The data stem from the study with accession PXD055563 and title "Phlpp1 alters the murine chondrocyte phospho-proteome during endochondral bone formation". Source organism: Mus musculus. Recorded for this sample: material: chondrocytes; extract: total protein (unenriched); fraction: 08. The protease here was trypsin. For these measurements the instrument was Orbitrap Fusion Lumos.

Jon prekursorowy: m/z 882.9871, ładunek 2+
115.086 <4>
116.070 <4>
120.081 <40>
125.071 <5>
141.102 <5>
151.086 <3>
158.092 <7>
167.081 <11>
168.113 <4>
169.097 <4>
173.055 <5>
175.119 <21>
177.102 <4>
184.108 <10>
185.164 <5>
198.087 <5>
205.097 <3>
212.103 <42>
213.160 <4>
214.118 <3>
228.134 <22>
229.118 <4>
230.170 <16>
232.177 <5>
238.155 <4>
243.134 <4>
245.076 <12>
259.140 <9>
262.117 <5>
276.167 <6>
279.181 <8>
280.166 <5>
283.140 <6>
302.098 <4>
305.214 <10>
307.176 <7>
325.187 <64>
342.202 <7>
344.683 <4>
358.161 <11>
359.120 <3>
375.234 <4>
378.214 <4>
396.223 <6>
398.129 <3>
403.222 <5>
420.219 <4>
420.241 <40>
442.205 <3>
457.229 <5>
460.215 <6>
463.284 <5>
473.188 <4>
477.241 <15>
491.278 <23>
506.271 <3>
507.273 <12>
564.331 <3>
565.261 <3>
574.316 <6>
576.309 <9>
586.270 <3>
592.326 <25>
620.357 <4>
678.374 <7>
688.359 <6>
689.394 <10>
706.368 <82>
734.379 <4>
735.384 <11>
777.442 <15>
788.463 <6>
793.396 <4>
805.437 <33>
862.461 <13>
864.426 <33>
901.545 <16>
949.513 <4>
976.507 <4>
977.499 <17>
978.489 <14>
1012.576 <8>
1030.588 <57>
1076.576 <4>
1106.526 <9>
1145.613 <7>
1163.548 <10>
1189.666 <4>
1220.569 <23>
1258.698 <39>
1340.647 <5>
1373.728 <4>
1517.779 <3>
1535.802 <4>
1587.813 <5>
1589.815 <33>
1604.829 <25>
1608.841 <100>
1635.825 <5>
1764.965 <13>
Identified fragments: 1030.588 y10 | 1258.698 y12 | 864.426 b5 | 175.119 y1 | 901.545 y9 | 477.241 y5 | 1764.965 precursor | 507.273 b2 | 358.161 internal-IDE | 735.384 b4 | 305.214 tag ion | 689.394 y7 | 576.309 y6 | 259.140 y2-17 | 1012.576 y10-18 | 1145.613 y11 | 158.092 y1-17 | 342.202 internal-EIV | 276.167 y2 | 788.463 y8 | 460.215 y5-17 | 457.229 internal-DEIV | 420.219 y4 | 1373.728 y13 | 1189.666 b8 | 1076.576 b7 | 473.188 internal-DIDE | 620.357 b3 | 214.118 internal-VGG
Proposed peptide: [+304.2071]-SDIDEIVLVGGSTR
How sure: secure
Mods: a TMTpro tag on the N-terminus
Calculated monoisotopic mass: 1763.9590 Da
Precursor mass error: +0.4 ppm
Protein: Endoplasmic reticulum chaperone BiP (Hspa5, P20029)
Protein positions: 355-368
Measured neutral mass: 1763.960 Da
Order taken from the database: G11-S12